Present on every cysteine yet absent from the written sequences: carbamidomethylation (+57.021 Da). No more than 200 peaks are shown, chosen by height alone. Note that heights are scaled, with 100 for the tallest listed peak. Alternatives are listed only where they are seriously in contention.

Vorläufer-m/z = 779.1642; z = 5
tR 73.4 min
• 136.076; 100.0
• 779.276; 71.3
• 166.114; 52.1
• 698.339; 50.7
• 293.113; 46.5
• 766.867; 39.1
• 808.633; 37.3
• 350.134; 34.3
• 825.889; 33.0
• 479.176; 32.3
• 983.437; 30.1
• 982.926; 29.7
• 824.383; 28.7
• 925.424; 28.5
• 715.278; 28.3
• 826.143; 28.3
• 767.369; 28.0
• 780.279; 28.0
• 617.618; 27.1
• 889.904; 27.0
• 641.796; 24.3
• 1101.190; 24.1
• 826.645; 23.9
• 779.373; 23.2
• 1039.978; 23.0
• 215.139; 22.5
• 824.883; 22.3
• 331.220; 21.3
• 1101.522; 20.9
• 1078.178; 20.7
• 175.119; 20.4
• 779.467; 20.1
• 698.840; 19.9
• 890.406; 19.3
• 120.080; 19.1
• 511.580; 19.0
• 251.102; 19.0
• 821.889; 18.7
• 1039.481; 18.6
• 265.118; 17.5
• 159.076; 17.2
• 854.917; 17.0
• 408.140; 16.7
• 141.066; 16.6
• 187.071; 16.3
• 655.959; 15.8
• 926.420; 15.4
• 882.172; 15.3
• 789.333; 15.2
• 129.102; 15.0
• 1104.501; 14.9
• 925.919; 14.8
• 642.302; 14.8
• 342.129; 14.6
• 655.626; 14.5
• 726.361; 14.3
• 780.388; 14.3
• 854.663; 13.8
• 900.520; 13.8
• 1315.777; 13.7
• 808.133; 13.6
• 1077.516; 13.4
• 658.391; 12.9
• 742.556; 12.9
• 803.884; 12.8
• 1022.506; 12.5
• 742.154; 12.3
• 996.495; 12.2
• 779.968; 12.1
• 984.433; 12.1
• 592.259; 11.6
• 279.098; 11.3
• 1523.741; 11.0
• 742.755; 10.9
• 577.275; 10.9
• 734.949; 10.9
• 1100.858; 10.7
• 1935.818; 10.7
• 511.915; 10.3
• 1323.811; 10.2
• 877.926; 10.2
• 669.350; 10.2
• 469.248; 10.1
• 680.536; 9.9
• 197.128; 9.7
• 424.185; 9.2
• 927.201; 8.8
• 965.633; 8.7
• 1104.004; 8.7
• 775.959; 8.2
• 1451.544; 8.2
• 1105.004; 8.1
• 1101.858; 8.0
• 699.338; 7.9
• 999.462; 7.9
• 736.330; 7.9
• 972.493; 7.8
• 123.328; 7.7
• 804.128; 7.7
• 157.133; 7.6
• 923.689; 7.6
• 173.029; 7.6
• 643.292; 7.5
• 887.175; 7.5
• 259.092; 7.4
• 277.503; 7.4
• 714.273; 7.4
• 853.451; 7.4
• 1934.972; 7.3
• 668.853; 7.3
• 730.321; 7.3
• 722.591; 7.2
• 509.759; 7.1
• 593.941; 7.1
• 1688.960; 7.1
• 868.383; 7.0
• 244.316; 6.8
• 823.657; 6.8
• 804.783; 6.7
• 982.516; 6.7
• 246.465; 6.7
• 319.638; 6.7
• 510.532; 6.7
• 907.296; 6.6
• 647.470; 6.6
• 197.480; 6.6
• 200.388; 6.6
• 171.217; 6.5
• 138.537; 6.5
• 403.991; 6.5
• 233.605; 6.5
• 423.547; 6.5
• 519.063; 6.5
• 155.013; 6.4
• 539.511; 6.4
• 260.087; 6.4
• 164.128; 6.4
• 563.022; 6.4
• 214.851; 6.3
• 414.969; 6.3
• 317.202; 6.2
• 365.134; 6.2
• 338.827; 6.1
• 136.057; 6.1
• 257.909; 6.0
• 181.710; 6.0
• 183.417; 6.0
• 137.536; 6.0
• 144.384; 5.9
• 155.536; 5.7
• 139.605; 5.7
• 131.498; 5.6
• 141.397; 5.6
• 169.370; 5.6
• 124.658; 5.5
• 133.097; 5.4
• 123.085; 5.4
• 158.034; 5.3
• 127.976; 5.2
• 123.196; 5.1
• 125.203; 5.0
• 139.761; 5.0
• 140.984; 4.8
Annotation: [(175.119, "y1"), (331.220, "y2"), (166.114, "y2++"), (577.275, "y9++"), (641.796, "y10++"), (698.339, "y11++"), (766.867, "y12++"), (511.580, "y12+++"), (824.383, "y13++"), (889.904, "y14++"), (925.424, "y15++"), (982.926, "y16++"), (655.626, "y16+++"), (1039.481, "y17++"), (1104.004, "y18++"), (736.330, "y18+++"), (1100.858, "y27+++"), (187.071, "b2"), (350.134, "b3"), (479.176, "b4"), (592.259, "b5"), (789.333, "y6-NH3"), (159.076, "a2"), (251.102, "internal DY-CO"), (265.118, "internal YE-CO"), (279.098, "internal DY"), (293.113, "internal YE"), (408.140, "internal DYE"), (424.185, "internal FFE"), (120.080, "immonium F"), (136.076, "immonium Y"), (511.915, "y12+++ iso1"), (642.302, "y10++ iso1"), (655.959, "y16+++ iso1"), (698.840, "y11++ iso1"), (699.338, "y11++ iso2"), (767.369, "y12++ iso1"), (824.883, "y13++ iso1"), (890.406, "y14++ iso1"), (925.919, "y15++ iso1"), (926.420, "y15++ iso2"), (1039.978, "y17++ iso1"), (1101.190, "y27+++ iso1"), (1101.522, "y27+++ iso2"), (1101.858, "y27+++ iso3"), (1104.501, "y18++ iso1"), (1105.004, "y18++ iso2")]
First choice: ADYEIASKERDLFFELDAMDHLESFIAECDRR (0.99)
Mods: only the fixed ones
Elemental formula: C169H255N45O57S2
Protein match: Putative RNA-binding protein Luc7-like 1 (LUC7L, Q9NQ29)
Protein's organism: Homo sapiens
Neutral mass: 3890.785 Da

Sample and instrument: The sample material stems from Homo sapiens. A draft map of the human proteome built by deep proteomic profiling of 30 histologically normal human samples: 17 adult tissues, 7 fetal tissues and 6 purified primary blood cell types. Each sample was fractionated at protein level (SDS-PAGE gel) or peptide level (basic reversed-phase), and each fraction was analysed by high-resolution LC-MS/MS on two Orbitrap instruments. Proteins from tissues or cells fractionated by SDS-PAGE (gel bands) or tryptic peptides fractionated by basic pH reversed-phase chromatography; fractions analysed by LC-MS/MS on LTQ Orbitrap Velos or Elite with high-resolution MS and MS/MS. The proteins underwent trypsin digestion. Ions fragmented via HCD.